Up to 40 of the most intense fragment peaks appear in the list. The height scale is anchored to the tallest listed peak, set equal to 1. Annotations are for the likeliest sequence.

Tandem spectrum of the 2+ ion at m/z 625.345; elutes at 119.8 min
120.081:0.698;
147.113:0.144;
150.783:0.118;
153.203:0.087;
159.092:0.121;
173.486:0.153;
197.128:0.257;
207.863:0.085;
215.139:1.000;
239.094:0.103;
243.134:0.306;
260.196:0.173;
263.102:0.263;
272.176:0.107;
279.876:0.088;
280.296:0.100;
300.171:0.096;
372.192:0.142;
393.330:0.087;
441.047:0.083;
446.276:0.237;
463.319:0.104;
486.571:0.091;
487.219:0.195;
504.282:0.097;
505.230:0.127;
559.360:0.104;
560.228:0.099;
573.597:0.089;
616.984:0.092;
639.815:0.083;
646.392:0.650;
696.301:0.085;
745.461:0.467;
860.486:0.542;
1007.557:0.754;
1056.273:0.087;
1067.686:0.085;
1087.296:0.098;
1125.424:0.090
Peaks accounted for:
a2: 215.139
y8: 1007.557
F immonium: 120.081
y5: 646.392
y7: 860.486
y6: 745.461
b2: 243.134
int. FD: 263.102
y3: 446.276
b4-H2O: 487.219
y2: 260.196
y1: 147.113
b3-H2O: 372.192
b4: 505.230
W immonium: 159.092
int. LW-CO: 272.176
y4: 559.360
y8++: 504.282
int. LW: 300.171
Possible sequences:
* ELFDVSLWLK 0.99
Elemental formula: C61H92N12O16
Monoisotopic mass: 1248.6754 Da
Matched intensity: 74%
Cleavages seen: 8 of 9
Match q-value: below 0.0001
Protein match: Carbamoyl phosphate synthase arginine-specific large chain, chloroplastic (CHLRE_08g358580v5, A0A2K3DGA4)
Precursor neutral mass: 1248.675 Da

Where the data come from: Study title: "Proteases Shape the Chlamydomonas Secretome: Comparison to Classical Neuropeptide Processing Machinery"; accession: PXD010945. This sample is of Chlamydomonas reinhardtii origin. Experimental condition: material: soluble secretome of mating gametes; extract: SDS-PAGE gel slice, tryptic digest. Proteolytic enzyme: trypsin. Spectra from Orbitrap Fusion.